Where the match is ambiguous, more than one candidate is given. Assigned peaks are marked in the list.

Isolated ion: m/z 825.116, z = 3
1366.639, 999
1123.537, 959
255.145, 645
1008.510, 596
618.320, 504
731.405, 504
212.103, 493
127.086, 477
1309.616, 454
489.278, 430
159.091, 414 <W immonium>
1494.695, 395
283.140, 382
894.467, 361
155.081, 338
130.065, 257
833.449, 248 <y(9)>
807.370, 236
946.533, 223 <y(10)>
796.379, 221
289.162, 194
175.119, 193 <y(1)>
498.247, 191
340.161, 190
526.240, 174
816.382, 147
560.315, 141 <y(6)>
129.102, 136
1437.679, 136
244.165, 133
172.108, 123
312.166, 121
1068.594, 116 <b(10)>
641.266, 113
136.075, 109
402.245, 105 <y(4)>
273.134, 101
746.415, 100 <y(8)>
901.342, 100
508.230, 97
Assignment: LALLKPEDSTWSSVLSSVGTGGIR (prob. 90%)
Formula: C109H181N29O36
Calculated monoisotopic mass: 2472.3224 Da
Explained intensity: 13%
Cleavages seen: 7 of 23
Source protein: DUF501 domain-containing protein (Ferpe_1980, H9UET5)
Residues: 102-125

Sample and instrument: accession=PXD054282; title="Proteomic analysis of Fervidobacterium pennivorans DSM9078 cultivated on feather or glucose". The material is from Fervidobacterium pennivorans DSM 9078. Proteins were extracted by bead-beating, briefly run into SDS-PAGE as a single band, alkylated and digested with trypsin. Peptides were analysed on an Orbitrap Exploris 480 in data-dependent mode and quantified by spectral counting. Digestion of the proteins employed trypsin. Acquisition was done on Orbitrap Exploris 480.